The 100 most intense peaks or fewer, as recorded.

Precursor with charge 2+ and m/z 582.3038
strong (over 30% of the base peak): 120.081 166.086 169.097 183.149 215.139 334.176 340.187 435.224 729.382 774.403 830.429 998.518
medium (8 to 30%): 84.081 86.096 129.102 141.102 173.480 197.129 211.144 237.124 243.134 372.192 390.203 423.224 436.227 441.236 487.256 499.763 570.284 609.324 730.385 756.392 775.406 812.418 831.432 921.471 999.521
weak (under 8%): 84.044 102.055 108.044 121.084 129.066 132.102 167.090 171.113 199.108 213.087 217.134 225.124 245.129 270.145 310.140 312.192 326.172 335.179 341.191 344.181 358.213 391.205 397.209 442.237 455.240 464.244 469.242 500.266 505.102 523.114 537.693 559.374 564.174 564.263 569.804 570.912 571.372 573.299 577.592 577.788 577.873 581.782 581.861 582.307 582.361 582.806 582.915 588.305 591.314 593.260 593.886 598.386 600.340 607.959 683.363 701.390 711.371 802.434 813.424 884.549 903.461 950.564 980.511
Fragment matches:
- y1, 166.086
- y2, 237.124
- y3, 334.176
- y4, 435.224
- y5, 564.263
- y7, 774.403
- y8, 921.471
- b2, 243.134
- b3, 390.203
- b4, 487.256
- b5, 600.340
- b6, 729.382
- b7, 830.429
- b9, 998.518
- y7-H2O, 756.392
- y8-H2O, 903.461
- b2-H2O, 225.124
- b3-H2O, 372.192
- b4-H2O, 469.242
- b6-H2O, 711.371
- b7-H2O, 812.418
- b9-H2O, 980.511
- a1, 102.055
- a2, 215.139
- a6, 701.390
- a7, 802.434
- precursor-H2O 2+, 573.299
- precursor 2+, 582.307
- PA-CO internal, 141.102
- PA internal, 169.097
- TP-CO internal, 171.113
- PL-CO internal, 183.149
- TP internal, 199.108
- PL internal, 211.144
- FP-CO internal, 217.134
- FP internal, 245.129
- TPA internal, 270.145
- LET-H2O internal, 326.172
- PLE internal, 340.187
- LET internal, 344.181
- IFP internal, 358.213
- PLET internal, 441.236
- PLETPA internal, 609.324
- immonium E-H2O, 84.044
- immonium L/I, 86.096
- immonium F, 120.081
- immonium F iso1, 121.084
- y1 iso1, 167.090
- y3 iso1, 335.179
- PLE internal iso1, 341.191
- b3 iso1, 391.205
- y4 iso1, 436.227
- PLET internal iso1, 442.237
- precursor 2+ iso1, 582.806
- b6 iso1, 730.385
- y7 iso1, 775.406
- b7-H2O iso1, 813.424
- b7 iso1, 831.432
- b9 iso1, 999.521
Top candidate: EIFPLETPAF [almost certain]
Error: +1.7 ppm
Share of listed intensity explained: 84%
Bonds covered: 8 of 9
Order taken from the database: E1-I2

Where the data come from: organism=Homo sapiens. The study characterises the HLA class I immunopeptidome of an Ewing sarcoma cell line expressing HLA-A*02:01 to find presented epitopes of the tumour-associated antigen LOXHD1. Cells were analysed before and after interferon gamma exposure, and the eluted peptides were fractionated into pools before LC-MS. Recorded for this sample: run type: fraction series; strain: SK-N-MC expressing HLA-A*02:01; material: cells; health: Ewing sarcoma; treatment: interferon gamma; dose: 100 IU/mL; time: 24 h; extract: HLA class I peptides (bb7.2 immunoprecipitation); fraction: 6. No protease digestion was performed before the peptides were measured. MS instrument: Orbitrap Fusion | fragmentation: HCD.